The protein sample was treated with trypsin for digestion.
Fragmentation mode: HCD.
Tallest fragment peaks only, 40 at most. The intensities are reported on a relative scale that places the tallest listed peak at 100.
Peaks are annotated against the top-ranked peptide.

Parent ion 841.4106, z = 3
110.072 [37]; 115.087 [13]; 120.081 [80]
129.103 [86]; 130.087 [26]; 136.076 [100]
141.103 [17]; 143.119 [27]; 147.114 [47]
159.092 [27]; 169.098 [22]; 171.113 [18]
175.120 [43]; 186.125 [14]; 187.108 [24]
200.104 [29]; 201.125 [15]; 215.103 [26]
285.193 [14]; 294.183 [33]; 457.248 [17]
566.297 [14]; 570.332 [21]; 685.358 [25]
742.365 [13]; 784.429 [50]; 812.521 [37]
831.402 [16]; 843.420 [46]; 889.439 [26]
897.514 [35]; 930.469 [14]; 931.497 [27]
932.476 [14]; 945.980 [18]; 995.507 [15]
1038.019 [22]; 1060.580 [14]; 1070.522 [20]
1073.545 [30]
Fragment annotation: 136.076 [imm(Y)], 129.103 [y1-H2O+], 120.081 [imm(F)], 784.429 [y6+], 147.114 [y1+], 897.514 [y7+], 294.183 [y2+], 130.087 [y1-NH3+], 215.103 [b2+], 685.358 [y5+], 187.108 [a2+], 570.332 [y4+], 457.248 [y3+], 831.402 [b8+], 201.125 [internal VT], 186.125 [internal GK], 930.469 [b9+], 1060.580 [y8+]
Candidate peptides:
1. VDGNGKPYVTDNSNYIVDLYFK picked at isotope +1 (prob. 90%)
Elemental formula: C115H169N27O37
Monoisotopic mass: 2520.2173 Da
Intensity explained: 55%
Bonds covered: 11 of 21
Precursor neutral mass: 2521.210 Da (M+1 peak)